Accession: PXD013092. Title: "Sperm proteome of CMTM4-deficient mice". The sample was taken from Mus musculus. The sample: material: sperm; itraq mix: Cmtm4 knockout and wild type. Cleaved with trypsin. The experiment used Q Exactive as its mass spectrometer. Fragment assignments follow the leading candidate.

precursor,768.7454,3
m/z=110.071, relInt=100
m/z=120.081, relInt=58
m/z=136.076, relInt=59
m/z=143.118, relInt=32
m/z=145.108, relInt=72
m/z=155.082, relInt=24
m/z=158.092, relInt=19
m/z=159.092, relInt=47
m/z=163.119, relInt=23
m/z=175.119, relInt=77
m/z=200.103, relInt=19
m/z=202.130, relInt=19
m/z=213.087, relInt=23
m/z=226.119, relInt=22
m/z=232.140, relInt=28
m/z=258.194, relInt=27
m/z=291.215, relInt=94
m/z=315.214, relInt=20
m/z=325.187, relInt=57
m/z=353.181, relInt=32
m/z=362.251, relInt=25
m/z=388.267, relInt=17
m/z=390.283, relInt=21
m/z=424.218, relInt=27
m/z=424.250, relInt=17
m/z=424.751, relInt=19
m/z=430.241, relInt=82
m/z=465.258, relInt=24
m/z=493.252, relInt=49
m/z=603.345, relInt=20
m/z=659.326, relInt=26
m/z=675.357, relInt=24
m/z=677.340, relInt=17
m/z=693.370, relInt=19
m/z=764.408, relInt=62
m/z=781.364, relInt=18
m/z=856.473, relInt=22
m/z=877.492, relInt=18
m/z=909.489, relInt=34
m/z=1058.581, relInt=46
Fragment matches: 175.119 -> y1; 677.340 -> y6; 232.140 -> b1; 493.252 -> b3; 693.370 -> b5; 764.408 -> b6; 877.492 -> b7; 158.092 -> y1-NH3; 909.489 -> y10-CH4SO; 675.357 -> b5-H2O; 465.258 -> a3; 200.103 -> int(AAG); 226.119 -> int(GAP); 325.187 -> int(VGAP); 120.081 -> imm(F); 145.108 -> cleaved tag
Possible sequences:
1. (itraq4)-SNFSLAILNVGAPAAGM(ox)NAAVR | strong, 90%
Molecular formula: C97[13C]3H166N29[15N]O30S; Calculated monoisotopic mass: 2303.2178 Da; Mass error: -1.5 ppm; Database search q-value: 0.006; Protein: ATP-dependent 6-phosphofructokinase, liver type (Pfkl, P12382); Protein's organism: Mus musculus